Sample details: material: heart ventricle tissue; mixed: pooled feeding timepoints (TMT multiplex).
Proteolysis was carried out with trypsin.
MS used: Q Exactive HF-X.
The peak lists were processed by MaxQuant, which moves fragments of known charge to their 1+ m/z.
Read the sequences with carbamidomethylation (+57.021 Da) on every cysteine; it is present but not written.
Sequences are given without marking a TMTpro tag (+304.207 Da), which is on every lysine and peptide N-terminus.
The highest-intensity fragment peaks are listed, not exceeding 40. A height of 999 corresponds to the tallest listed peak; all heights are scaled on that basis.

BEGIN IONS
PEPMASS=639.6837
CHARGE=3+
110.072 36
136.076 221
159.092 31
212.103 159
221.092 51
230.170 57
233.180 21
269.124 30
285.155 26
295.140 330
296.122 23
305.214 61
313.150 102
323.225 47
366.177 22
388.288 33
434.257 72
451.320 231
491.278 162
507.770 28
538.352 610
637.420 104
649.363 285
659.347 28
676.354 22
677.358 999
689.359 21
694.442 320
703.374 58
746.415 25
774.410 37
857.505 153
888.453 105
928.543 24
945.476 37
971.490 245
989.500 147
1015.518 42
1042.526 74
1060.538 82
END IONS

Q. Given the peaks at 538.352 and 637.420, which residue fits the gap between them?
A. The distance between the peaks is 99.068, which fits the residue mass of valine (V), 99.068.

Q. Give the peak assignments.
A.
y1 +K 451.32
y2 +S 538.35
y3 +V 637.42
y4 +G 694.44
y5 +Y 857.51
y6 +A 928.54
b1 +E 434.26
b2 +G 491.28
b3 +W 677.36
b4 +P 774.41
b5 +N 888.45
b6 +T 989.50
b7 +A 1060.54
b3-H2O 659.35
b6-H2O 971.49
b7-H2O 1042.53
a3 649.36
a4 746.42
internal-PN 212.10
internal-YG 221.09
internal-PNT-H2O 295.14
internal-PNT 313.15
imm(Y) 136.08
imm(W) 159.09
cleaved tag 305.21

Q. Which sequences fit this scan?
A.
* EGWPNTAYGVSK [very strong, 99%]

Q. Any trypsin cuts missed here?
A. Missed sites: 0.

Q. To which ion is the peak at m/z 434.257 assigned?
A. It is b1 at m/z 434.257: the first residue (E), charge 1+.